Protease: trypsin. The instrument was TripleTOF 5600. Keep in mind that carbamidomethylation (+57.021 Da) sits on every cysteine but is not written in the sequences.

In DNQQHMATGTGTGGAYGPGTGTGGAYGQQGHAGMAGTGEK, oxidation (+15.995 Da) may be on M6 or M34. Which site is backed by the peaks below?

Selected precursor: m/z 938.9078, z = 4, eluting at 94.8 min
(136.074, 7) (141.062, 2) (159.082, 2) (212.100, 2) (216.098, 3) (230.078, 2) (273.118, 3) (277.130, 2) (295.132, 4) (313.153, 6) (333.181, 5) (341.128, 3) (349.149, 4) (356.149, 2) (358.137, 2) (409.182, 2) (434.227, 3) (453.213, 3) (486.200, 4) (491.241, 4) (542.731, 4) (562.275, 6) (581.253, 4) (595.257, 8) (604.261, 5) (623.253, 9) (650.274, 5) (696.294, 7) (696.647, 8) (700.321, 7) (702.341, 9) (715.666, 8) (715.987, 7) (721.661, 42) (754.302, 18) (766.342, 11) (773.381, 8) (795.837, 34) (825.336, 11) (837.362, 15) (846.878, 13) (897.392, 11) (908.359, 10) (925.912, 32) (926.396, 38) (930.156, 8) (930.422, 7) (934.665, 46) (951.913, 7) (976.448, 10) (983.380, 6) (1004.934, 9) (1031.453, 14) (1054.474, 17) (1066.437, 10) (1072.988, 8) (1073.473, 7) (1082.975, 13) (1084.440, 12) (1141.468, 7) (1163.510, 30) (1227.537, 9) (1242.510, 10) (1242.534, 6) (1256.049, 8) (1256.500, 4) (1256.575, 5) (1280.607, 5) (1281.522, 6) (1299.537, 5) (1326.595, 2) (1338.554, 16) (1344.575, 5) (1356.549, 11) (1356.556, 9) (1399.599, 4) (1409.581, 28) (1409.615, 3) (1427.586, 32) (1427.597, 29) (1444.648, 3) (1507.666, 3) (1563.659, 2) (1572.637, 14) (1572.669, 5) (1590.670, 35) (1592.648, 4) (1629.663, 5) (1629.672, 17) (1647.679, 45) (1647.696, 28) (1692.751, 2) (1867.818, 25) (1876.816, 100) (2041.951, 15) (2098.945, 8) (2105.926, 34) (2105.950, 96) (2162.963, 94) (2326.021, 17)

ion(s): y24 3+ at 721.661, b17 at 1647.679 and y24 at 2162.963 | fits: M34 | does not fit: M6. The modified site is M34, giving DNQQHMATGTGTGGAYGPGTGTGGAYGQQGHAGM[+15.9949]AGTGEK.

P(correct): 99%
Fragment matches:
| m/z | ion |
|---|---|
| 1876.816 | precursor 2+ |
| 2162.963 | y24 |
| 934.665 | precursor-NH3 4+ |
| 1647.679 | b17 |
| 721.661 | y24 3+ |
| 926.396 | b8 |
| 1590.670 | b16 |
| 795.837 | b16 2+ |
| 2105.926 | y23 |
| 925.912 | y20 2+ |
| 1163.510 | y25 2+ |
| 1427.597 | b15 |
| 1409.581 | b15-H2O |
| 754.302 | b6 |
| 1629.672 | b17-H2O |
| 2326.021 | y25 |
| 1338.554 | b14-H2O |
| 837.362 | y9 |
| 1572.637 | b16-H2O |
| 1031.453 | y11 |
| 846.878 | y18 2+ |
| 1084.440 | b10 |
| 825.336 | b7 |
| 897.392 | y19 2+ |
| 766.342 | y8 |
| 908.359 | b8-H2O |
| 1242.510 | b12 |
| 976.448 | y21 2+ |
| 1066.437 | b10-H2O |
| 702.341 | y8-CH4SO |
| 1004.934 | y22 2+ |
| 623.253 | b5 |
| 1356.556 | b14 |
| 1227.537 | y27 2+ |
| 1072.988 | y24-H2O 2+ |
| 773.381 | y9-CH4SO |
| 1256.049 | y28 2+ |
| 2098.945 | y24-CH4SO |
| 595.257 | a5 |
| 136.074 | immonium Y |
| 1141.468 | b11 |
| 1073.473 | y24-NH3 2+ |
| 951.913 | b20 2+ |
| 1281.522 | b13-H2O |
| 562.275 | y6 |
| 313.153 | int. GPGT |
| 1299.537 | b13 |
| 650.274 | b13 2+ |
| 1280.607 | y14-CH4SO |
| 1344.575 | y14 |
| 333.181 | y3 |
| 491.241 | y5 |
| 486.200 | b4 |
| 349.149 | int. YGQ |
| 542.731 | b10 2+ |
| 1399.599 | a15 |
| 216.098 | int. GTG |
| 273.118 | int. GTGG |
| 434.227 | y4 |
| 1507.666 | y15 |
| 358.137 | b3 |
| 230.078 | b2 |
| 1692.751 | y18 |
| 1326.595 | y14-H2O |